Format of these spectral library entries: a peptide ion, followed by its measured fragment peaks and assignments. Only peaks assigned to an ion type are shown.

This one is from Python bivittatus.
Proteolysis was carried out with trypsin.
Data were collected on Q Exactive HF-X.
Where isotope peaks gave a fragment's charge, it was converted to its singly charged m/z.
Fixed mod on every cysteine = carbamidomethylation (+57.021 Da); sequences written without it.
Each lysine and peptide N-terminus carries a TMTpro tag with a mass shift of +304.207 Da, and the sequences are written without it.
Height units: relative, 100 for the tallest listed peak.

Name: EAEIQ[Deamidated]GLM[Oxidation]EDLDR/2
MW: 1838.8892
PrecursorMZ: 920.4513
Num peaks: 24
158.092 8 y1-NH3
175.119 100 y1
305.214 34 tag ion
403.230 75 y3
406.262 11 a1
434.257 47 b1
505.294 16 b2
518.257 25 y4
606.341 8 a3
634.337 44 b3
719.425 8 a4
747.422 26 b4
876.464 32 b5
900.442 16 y8-CH4SO
911.946 10 parent-NH3^2
933.485 29 b6
1018.573 10 a7
1029.486 16 y9-CH4SO
1046.569 29 b7
1142.570 19 y10-CH4SO
1206.568 12 y10
1271.610 13 y11-CH4SO
1373.675 23 b10-CH4SO
1406.651 8 y12
Confidence: 99%

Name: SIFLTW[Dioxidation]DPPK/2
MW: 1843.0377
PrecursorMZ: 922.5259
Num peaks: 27
120.081 2 immonium F
305.214 10 tag ion
364.252 2 a1
392.246 17 b1
435.152 1 internal TW[Dioxidation]D
451.320 36 y1
477.336 4 a2
487.321 3 b2-H2O
505.331 14 b2
548.373 21 y2
624.404 4 a3
627.415 4 y3-H2O
645.426 100 y3
652.399 21 b3
737.489 2 a4
760.451 2 y4
765.484 13 b4
848.521 1 b5-H2O
866.531 5 b5
978.523 1 y5
1079.570 3 y6
1084.599 3 b6
1181.618 3 b7-H2O
1192.657 1 y7
1199.627 45 b7
1339.722 1 y8
1844.050 13 parent
Confidence: 90%

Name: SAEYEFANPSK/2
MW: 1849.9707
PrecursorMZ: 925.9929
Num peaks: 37
120.081 3 immonium F
293.113 1 internal EY
305.214 15 tag ion
364.251 3 a1
392.246 18 b1
435.288 3 a2
451.320 30 y1
463.284 10 b2
538.352 8 y2
564.331 5 a3
592.326 33 b3
617.394 4 y3-H2O
635.405 100 y3
727.394 6 a4
732.421 4 y4-NH3
749.448 28 y4
755.389 19 b4
820.485 16 y5
856.437 6 a5
866.423 2 b5-H2O
884.432 41 b5
916.987 6 parent-H2O^2
967.553 14 y6
1003.505 7 a6
1031.500 31 b6
1074.541 3 a7
1078.581 2 y7-H2O
1084.528 1 b7-H2O
1096.595 7 y7
1102.537 34 b7
1188.585 8 a8
1216.579 45 b8
1259.656 7 y8
1388.703 2 y9
1400.666 3 b10
1459.737 3 y10
1850.980 99 parent
Confidence: 99%

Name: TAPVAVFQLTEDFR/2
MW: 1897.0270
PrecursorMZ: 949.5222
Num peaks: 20
120.081 8 immonium F
175.119 19 y1
305.161 5 y2-NH3
305.214 15 tag ion
322.187 100 y2
378.267 6 a1
406.262 43 b1
437.215 7 y3
449.304 8 a2
459.289 8 b2-H2O
477.299 40 b2
645.425 5 a4
673.420 13 b4
744.458 24 b5
843.527 19 b6
1055.515 13 y8
1118.654 7 b8
1154.582 7 y9
1225.621 13 y10
1231.734 5 b9
Confidence: 99%

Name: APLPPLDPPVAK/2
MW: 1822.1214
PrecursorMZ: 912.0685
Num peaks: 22
183.149 8 internal PL-CO
211.144 5 internal PL
305.215 8 tag ion
308.197 2 internal PLP
348.257 8 a1
376.252 43 b1
423.224 22 internal PPLD
451.320 11 y1
473.305 4 b2
522.358 9 y2
558.394 12 a3
586.390 35 b3
621.426 2 y3
633.361 4 internal PLPPLD
718.479 8 y4
815.532 100 y5
930.559 3 y6
1008.606 15 b7
1140.695 3 y8
1237.749 33 y9
1447.886 2 y11
1823.134 6 parent
Confidence: 99%